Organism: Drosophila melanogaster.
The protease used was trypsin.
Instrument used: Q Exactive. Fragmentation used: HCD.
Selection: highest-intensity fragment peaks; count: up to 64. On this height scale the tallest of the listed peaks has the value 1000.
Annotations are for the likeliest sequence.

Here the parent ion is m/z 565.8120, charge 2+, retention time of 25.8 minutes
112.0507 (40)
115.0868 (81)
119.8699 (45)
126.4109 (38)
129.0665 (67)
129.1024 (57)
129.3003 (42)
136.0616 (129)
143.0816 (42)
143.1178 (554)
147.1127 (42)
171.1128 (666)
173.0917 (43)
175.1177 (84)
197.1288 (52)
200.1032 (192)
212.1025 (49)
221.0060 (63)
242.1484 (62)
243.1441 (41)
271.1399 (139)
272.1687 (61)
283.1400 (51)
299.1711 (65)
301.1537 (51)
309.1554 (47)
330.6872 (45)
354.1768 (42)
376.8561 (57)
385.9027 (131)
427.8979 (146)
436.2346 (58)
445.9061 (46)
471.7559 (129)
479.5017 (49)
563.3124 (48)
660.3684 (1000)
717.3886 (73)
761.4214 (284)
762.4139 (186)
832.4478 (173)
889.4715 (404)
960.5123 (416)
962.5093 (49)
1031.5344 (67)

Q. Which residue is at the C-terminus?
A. Arginine, symbol R.

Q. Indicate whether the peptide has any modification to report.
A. Modifications to report: none.

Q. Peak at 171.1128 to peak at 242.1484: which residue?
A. The gap amounts to 71.0356; the matching residue is alanine (A) at residue mass 71.0371.

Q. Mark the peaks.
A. 175.1177 y_1 | 563.3124 y_5 | 660.3684 y_6 | 330.6872 y_6 2+ | 761.4214 y_7 | 832.4478 y_8 | 889.4715 y_9 | 960.5123 y_10 | 1031.5344 y_11 | 171.1128 b_2 | 242.1484 b_3 | 299.1711 b_4 | 436.2346 y_9-H2O 2+ | 471.7559 y_10-H2O 2+ | 143.1178 a_2 | 115.0868 int. AA-CO | 129.0665 int. AG | 143.0816 int. AA | 173.0917 int. AT | 200.1032 int. AAG | 271.1399 int. AAGA

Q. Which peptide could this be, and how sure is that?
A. VAAGATPTTVSR
Conf.: almost certain, 99%